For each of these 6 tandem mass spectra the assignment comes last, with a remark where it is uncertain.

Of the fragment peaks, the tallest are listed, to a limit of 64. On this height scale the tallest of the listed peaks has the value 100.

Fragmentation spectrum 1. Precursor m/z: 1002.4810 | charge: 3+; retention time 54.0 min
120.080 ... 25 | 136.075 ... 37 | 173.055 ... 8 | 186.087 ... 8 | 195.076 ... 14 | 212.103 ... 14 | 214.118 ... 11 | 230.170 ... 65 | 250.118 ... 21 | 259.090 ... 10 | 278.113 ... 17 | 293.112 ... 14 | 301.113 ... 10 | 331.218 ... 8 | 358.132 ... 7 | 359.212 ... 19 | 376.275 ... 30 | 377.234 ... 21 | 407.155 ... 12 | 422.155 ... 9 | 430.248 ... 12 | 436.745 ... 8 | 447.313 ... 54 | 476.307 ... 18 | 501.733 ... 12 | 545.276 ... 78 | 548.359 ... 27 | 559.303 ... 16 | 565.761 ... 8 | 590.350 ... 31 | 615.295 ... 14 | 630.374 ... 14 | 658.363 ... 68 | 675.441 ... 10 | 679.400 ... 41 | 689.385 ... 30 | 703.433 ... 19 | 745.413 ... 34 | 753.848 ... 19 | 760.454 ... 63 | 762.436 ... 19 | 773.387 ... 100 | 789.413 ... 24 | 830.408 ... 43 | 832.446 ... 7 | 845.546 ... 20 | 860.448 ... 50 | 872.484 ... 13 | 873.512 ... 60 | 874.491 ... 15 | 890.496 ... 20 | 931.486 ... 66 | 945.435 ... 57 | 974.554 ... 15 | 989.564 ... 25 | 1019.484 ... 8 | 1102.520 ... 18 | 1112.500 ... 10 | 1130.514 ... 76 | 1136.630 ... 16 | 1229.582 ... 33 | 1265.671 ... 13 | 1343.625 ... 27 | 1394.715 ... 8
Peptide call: [TMT6plex]-EADIDSSDESDIEEDIDQPSAHK[TMT6plex] picked at isotope +2 (40%)
Annotation:
- y1, 376.275
- b1, 359.212
- b2, 430.248
- b3, 545.276
- b4, 658.363
- b5, 773.387
- a1, 331.218
- tag ion, 230.170

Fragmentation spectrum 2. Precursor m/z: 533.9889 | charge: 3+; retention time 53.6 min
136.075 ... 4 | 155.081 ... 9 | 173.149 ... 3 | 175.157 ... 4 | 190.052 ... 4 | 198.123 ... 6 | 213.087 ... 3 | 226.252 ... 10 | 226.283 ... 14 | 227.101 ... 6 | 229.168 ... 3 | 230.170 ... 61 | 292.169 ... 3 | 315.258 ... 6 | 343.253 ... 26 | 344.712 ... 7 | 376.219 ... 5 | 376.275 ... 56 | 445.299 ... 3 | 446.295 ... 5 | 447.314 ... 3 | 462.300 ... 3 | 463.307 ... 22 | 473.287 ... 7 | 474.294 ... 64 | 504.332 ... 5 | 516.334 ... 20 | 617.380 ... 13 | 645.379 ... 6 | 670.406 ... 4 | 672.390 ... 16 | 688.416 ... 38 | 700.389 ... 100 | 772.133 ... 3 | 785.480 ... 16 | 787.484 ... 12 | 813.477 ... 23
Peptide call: [TMT6plex]-LMPEIVAT[Dehydrated]ASK[TMT6plex] (45%); [TMT6plex]-LMPEIVATAS[Dehydrated]K[TMT6plex] (25%)
Annotation, taking the likeliest candidate:
- y1, 376.275
- y2, 463.307
- y4, 617.380
- y5, 688.416
- y5++, 344.712
- y6, 787.484
- b1, 343.253
- b2, 474.294
- b4, 700.389
- b5, 813.477
- y2-H2O, 445.299
- y3-H2O, 516.334
- y5-H2O, 670.406
- a1, 315.258
- a2, 446.295
- a4, 672.390
- a5, 785.480
- int. AT[Dehydrated], 155.081
- int. PE, 227.101
- tag ion, 230.170

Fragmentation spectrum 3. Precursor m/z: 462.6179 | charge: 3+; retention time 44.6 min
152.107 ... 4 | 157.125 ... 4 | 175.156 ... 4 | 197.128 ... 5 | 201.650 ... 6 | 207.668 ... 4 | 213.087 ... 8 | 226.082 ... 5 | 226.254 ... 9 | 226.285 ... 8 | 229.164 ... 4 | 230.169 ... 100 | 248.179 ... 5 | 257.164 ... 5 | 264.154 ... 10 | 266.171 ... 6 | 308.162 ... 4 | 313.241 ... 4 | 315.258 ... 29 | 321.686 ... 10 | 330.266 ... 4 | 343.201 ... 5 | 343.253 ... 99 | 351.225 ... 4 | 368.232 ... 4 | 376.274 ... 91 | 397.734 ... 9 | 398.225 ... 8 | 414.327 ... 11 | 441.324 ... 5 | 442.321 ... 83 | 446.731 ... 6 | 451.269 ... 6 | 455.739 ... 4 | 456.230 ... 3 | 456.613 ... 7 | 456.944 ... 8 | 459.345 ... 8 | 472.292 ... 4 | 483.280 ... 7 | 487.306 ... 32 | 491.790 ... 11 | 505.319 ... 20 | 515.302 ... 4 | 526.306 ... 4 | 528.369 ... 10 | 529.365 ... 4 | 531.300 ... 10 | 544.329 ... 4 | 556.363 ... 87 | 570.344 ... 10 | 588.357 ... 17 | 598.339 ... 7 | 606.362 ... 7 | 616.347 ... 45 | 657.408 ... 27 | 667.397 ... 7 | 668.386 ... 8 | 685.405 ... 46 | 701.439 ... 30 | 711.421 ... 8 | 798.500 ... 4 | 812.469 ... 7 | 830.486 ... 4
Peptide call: [TMT6plex]-LVNELT[Dehydrated]EK[TMT6plex] (90%)
Annotation:
- y1, 376.274
- y2, 505.319
- y3, 588.357
- y4, 701.439
- y4++, 351.225
- y5, 830.486
- b1, 343.253
- b2, 442.321
- b3, 556.363
- b4, 685.405
- b5, 798.500
- y2-H2O, 487.306
- y3-H2O, 570.344
- y5-H2O, 812.469
- b4-H2O, 667.397
- b4-NH3, 668.386
- a1, 315.258
- a2, 414.327
- a3, 528.369
- a4, 657.408
- precursor-H2O+++, 456.613
- precursor-NH3+++, 456.944
- int. LT[Dehydrated], 197.128
- int. T[Dehydrated]E, 213.087
- tag ion, 230.169

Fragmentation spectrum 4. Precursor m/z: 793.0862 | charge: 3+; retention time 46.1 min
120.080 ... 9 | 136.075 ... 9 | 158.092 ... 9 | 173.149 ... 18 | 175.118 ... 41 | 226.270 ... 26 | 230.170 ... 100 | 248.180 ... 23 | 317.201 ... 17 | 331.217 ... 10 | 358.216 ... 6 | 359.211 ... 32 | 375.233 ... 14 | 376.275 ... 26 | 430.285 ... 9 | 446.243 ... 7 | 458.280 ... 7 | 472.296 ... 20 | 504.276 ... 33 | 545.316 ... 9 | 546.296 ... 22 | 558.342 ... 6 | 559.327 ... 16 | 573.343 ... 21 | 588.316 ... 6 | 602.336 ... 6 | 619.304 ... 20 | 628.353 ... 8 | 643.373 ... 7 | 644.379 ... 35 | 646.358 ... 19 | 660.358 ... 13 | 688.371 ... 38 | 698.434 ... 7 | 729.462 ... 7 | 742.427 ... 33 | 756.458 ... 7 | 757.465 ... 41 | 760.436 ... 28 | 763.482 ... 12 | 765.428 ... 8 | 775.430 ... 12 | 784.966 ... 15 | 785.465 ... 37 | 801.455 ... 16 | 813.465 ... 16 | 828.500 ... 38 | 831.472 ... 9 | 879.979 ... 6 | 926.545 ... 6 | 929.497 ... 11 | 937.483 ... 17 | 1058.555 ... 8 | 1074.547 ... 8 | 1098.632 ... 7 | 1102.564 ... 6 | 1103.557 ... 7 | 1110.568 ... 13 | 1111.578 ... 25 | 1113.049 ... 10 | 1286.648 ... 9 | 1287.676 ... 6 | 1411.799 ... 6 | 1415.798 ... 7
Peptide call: [TMT6plex]-SIQ[Deamidated]EIQELDK[TMT6plex]DDESLR (98%)
Annotation:
- y1, 175.118
- y3, 375.233
- y4, 504.276
- y5, 619.304
- y7++, 546.296
- y9++, 660.358
- b1, 317.201
- b2, 430.285
- b3, 559.327
- b4, 688.371
- b5, 801.455
- b7, 1058.555
- b11++, 879.979
- b12++, 937.483
- y1-NH3, 158.092
- y7-NH3, 1074.547
- b10-H2O++, 813.465
- int. DK[TMT6plex]D, 588.316
- tag ion, 230.170

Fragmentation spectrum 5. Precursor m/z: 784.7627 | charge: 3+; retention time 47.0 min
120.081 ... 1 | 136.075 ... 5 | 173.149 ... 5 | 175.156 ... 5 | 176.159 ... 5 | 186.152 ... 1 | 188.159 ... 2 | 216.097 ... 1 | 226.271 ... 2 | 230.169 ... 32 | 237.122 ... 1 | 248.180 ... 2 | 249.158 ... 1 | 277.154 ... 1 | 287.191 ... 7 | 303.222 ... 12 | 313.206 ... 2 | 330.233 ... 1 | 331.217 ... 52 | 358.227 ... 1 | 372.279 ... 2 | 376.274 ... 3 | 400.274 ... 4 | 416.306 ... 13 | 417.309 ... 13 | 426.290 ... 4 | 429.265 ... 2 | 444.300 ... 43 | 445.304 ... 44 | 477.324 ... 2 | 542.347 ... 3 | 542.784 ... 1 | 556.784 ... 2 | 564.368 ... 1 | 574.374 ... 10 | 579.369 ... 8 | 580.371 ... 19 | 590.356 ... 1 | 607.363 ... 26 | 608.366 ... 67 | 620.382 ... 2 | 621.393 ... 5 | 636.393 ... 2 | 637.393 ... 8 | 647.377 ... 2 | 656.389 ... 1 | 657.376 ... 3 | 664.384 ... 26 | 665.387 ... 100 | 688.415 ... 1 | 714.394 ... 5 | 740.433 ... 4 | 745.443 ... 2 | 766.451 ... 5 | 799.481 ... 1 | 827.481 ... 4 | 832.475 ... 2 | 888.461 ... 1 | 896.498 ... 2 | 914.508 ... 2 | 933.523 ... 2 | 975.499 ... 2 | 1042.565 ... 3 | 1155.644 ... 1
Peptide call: [TMT6plex]-QALN[Deamidated]GLSQLTYTSGNPTK[TMT6plex] (90%)
Annotation:
- y1, 376.274
- y2, 477.324
- y3, 574.374
- y4, 688.415
- y5, 745.443
- y6, 832.475
- y7, 933.523
- b1, 358.227
- b2, 429.265
- b3, 542.347
- b4, 657.376
- b5, 714.394
- b6, 827.481
- b7, 914.508
- b8, 1042.565
- b9, 1155.644
- b7-H2O, 896.498
- a1, 330.233
- a6, 799.481
- imm. Y, 136.075
- tag ion, 230.169

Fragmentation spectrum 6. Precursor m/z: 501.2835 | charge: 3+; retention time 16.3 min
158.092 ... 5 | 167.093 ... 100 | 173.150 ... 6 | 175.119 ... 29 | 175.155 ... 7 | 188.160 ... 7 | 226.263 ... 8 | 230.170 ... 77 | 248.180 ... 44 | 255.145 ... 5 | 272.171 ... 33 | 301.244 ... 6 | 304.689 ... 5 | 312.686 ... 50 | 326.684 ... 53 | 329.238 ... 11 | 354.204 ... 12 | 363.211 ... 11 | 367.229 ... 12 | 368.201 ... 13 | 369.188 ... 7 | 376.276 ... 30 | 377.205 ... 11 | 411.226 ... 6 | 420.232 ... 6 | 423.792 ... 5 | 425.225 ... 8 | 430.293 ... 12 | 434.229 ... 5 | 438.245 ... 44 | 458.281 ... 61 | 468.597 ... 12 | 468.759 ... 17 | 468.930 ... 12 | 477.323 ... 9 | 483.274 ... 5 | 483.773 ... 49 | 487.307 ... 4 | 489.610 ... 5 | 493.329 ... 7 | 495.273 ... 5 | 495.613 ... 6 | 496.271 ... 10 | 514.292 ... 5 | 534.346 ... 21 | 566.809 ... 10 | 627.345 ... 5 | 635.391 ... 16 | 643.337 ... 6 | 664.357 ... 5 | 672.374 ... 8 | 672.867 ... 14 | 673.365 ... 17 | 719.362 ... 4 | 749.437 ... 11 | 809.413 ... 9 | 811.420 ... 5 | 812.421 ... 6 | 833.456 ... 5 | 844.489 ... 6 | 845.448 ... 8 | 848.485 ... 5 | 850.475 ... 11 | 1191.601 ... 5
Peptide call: [TMT6plex]-VEH[Carbamidomethyl]TNTGTK[TMT6plex] (75%)
Annotation:
- y1, 376.276
- y2, 477.323
- y3, 534.346
- y4, 635.391
- y5, 749.437
- y6, 850.475
- b1, 329.238
- b2, 458.281
- b3++, 326.684
- b4++, 377.205
- b5++, 434.229
- y6-NH3, 833.456
- b4-H2O++, 368.201
- b5-H2O++, 425.225
- a1, 301.244
- precursor-NH3+++, 495.613
- tag ion, 230.170

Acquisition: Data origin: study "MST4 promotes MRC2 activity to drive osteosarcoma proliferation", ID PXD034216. Biological source: Homo sapiens. Conditions of this sample: strain: SaOS-2; material: osteosarcoma cells; tmt mix: MST4 overexpression and empty vector control, three replicates each. The proteins had been digested by trypsin. Fragmentation: HCD; instrument: Orbitrap Fusion.